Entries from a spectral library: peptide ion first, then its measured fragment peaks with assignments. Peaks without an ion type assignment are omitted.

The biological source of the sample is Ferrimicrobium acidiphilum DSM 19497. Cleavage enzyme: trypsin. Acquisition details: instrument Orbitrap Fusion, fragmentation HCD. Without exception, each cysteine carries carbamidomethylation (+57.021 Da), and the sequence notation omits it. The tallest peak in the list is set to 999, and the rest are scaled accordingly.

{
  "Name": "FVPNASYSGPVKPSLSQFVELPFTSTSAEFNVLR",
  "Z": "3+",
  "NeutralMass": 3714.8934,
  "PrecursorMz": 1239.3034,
  "x": [1468.747, 734.878, 944.979, 1068.046, 1124.588, 1123.578, 1581.830, 1224.625, 1710.870, 791.419, 935.496, 1735.378, 880.456, 1371.699, 1036.544, 953.990, 777.428, 848.463, 1809.948, 725.874, 1247.650, 1157.264, 219.149, 1425.757, 283.141, 212.103, 759.417, 1550.802, 1235.139, 247.144, 648.388, 533.234],
  "intensity": [999, 185, 184, 129, 128, 119, 105, 102, 91, 82, 62, 60, 59, 56, 55, 46, 40, 39, 37, 37, 34, 32, 28, 28, 28, 25, 21, 20, 20, 18, 18, 18],
  "assignment": ["y13", "y13(2+)", "b18-H2O(2+)", "b20(2+)", "b21(2+)", "y10", "y14", "y11", "y15", "y14(2+)", "y8", "y32(2+)", "b17(2+)", "y12", "y9", "b18(2+)", "y6", "y7", "y16", "y13-H2O(2+)", "b12", "y32(3+)", "a2", "y26(2+)", "internal PNA", "internal PN", "y6-H2O", "y28(2+)", "y22(2+)", "b2", "y5", "internal PNASY"]
}
Est. probability: 0.99